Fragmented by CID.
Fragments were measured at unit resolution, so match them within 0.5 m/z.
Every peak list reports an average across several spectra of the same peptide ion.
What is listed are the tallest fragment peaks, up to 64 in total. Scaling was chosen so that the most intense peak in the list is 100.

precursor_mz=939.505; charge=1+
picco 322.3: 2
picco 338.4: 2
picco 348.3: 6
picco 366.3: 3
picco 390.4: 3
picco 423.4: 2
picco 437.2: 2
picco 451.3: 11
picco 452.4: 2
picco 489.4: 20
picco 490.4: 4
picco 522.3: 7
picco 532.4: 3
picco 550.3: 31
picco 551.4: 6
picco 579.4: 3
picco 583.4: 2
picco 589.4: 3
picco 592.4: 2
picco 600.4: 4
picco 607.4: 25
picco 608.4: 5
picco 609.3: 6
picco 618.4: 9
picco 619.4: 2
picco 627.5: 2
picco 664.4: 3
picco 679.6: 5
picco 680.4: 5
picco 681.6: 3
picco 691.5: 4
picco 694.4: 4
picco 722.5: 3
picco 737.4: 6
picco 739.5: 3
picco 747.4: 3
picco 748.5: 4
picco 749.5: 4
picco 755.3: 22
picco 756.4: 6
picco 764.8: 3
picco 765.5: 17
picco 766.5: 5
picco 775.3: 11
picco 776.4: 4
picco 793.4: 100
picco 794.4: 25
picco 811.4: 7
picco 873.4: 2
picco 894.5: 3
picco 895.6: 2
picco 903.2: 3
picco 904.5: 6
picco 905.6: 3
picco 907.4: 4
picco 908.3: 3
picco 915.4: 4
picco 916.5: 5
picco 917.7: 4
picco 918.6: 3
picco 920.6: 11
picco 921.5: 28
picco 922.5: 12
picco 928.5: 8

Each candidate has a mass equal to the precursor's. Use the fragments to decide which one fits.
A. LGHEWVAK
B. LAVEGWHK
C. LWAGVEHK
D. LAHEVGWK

LAHEVGWK, labeled D.

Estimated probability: 99%
Fragment assignments: 451.3: b(4)+ | 452.4: b(4)+ iso1 | 489.4: y(4)+ | 490.4: y(4)+ iso1 | 550.3: b(5)+ | 551.4: b(5)+ iso1 | 607.4: b(6)+ | 608.4: b(6)+ iso1 | 618.4: y(5)+ | 619.4: y(5)+ iso1 | 755.3: y(6)+ | 756.4: y(6)+ iso1 | 765.5: a(7)+ | 775.3: b(7)-H2O+ | 776.4: b(7)-H2O+ iso1 | 793.4: b(7)+ | 794.4: b(7)+ iso1 | 921.5: precursor-H2O+